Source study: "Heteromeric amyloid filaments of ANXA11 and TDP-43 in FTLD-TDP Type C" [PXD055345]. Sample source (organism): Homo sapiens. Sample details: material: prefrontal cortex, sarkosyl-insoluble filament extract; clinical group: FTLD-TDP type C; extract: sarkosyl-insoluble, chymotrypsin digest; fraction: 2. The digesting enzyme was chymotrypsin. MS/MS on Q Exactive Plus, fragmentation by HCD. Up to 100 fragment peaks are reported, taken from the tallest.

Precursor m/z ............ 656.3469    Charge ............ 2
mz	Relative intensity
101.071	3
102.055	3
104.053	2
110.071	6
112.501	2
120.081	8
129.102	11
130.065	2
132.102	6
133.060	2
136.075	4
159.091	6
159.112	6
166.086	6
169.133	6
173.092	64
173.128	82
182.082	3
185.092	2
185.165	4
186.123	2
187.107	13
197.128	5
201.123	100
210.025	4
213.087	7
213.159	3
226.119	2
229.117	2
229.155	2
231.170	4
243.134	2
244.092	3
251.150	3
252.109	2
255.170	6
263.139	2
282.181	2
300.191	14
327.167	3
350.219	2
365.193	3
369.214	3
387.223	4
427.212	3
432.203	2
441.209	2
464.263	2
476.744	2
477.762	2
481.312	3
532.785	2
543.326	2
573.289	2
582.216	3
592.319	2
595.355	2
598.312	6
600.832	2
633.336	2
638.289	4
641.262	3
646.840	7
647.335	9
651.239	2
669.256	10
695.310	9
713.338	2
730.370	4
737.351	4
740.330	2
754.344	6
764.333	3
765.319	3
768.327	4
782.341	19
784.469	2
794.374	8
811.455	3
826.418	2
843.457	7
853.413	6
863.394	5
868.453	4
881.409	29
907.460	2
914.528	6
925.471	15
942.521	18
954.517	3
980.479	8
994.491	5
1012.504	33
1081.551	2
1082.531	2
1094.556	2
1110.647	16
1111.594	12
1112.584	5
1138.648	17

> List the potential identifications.
1. SLVSGGTDNHLVL - firm, 99%

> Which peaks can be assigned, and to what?
132.102: y1
231.170: y2
481.312: y4
595.355: y5
868.453: y8
925.471: y9
1012.504: y10
201.123: b2
300.191: b3
387.223: b4
213.159: y2-H2O
907.460: y9-H2O
994.491: y10-H2O
282.181: b3-H2O
369.214: b4-H2O
173.128: a2
159.112: internal-VS-CO
187.107: internal-VS
251.150: internal-HL
252.109: internal-NH
350.219: internal-HLV
365.193: internal-NHL
464.263: internal-NHLV
110.071: immonium H

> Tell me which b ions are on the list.
b2, b3 and b4.

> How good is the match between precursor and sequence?
Computed m/z 656.3488, giving -2.9 ppm error.

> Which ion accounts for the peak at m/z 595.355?
The annotation at m/z 595.355 is y5, which stands for the last 5 residues (NHLVL), charge 1+.

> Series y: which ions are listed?
y1, y2, y4, y5, y8, y9 and y10.